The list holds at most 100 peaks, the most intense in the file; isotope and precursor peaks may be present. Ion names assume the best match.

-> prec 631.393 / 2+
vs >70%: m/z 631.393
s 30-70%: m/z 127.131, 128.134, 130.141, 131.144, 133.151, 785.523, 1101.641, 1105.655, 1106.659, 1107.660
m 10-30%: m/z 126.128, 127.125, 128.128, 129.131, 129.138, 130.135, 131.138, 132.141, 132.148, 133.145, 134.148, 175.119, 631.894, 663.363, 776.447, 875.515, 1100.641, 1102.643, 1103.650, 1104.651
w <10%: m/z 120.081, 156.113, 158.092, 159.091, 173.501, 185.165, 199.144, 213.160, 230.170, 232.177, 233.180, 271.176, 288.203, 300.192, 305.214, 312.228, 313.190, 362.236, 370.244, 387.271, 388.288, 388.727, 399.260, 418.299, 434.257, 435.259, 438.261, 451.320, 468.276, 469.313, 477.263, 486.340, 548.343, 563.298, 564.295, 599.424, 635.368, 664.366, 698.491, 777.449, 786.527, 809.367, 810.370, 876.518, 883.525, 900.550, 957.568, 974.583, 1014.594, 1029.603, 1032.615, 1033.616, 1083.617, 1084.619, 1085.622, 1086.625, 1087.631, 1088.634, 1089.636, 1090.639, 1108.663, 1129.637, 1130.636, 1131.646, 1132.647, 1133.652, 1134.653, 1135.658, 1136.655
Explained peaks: [(175.12, "y1 +R"), (288.20, "y2 +L"), (387.27, "y3 +V"), (486.34, "y4 +V"), (599.42, "y5 +I"), (698.49, "y6 +V"), (785.52, "y7 +S"), (900.55, "y8 +D"), (362.24, "b1 +(tmtpro)-G"), (477.26, "b2 +D"), (564.30, "b3 +S"), (663.36, "b4 +V"), (776.45, "b5 +I"), (875.52, "b6 +V"), (974.58, "b7 +V"), (158.09, "y1-NH3"), (271.18, "y2-NH3"), (370.24, "y3-NH3"), (469.31, "y4-NH3"), (883.53, "y8-NH3"), (635.37, "a4"), (631.39, "precursor++"), (300.19, "int SVI"), (312.23, "int VIV"), (399.26, "int SVIV"), (305.21, "intact tag"), (126.13, "reporter ion"), (127.13, "reporter ion"), (127.13, "reporter ion"), (128.13, "reporter ion"), (128.13, "reporter ion"), (129.13, "reporter ion"), (129.14, "reporter ion"), (130.14, "reporter ion"), (130.14, "reporter ion"), (131.14, "reporter ion"), (131.14, "reporter ion"), (132.14, "reporter ion"), (132.15, "reporter ion"), (133.15, "reporter ion"), (133.15, "reporter ion"), (134.15, "reporter ion"), (631.89, "precursor++ isotope"), (664.37, "b4 isotope"), (777.45, "b5 isotope"), (786.53, "y7 isotope"), (876.52, "b6 isotope")]
Ranking:
  (tmtpro)-GDSVIVVLR | almost certain, 99%
Mods: a TMTpro tag on the N-terminus
Backbone bonds with an ion: 8 of 8
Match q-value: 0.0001
Protein match: snRNP core protein D2 (Snrpd2, A0ABK0LAP5)
Protein positions: 103-111
Taxon: Rattus norvegicus
Order not fixed by the main ion series: none

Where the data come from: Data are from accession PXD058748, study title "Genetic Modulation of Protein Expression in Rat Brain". The sample material stems from Rattus norvegicus. The sample: material: whole brain. The proteins were cleaved with trypsin. For these measurements the instrument was Orbitrap Fusion and fragmentation was done by HCD.